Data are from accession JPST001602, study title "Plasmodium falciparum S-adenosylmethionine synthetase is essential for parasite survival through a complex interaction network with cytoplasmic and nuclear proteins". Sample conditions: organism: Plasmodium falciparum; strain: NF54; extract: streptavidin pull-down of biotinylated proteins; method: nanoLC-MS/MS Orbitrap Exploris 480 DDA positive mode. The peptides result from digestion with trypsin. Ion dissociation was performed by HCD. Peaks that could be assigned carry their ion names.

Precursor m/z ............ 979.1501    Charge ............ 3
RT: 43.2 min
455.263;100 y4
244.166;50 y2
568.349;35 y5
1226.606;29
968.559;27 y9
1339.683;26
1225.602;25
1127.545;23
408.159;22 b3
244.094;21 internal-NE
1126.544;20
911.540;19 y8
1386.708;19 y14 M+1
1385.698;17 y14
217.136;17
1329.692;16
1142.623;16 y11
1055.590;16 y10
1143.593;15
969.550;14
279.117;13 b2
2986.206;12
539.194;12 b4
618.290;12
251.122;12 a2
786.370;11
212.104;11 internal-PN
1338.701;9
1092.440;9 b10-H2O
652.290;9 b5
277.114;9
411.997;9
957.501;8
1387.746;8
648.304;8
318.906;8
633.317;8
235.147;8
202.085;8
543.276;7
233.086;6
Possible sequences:
  MFEMINEGASVIDIGGESSGPFVIPNPK, 90%
Calculated mass: 2934.4143 Da; Mass error: +4.8 ppm; Residues whose order the peaks leave open: M1-F2, N6-I14, G15-E17, P21-V23, P25-N26, P27-K28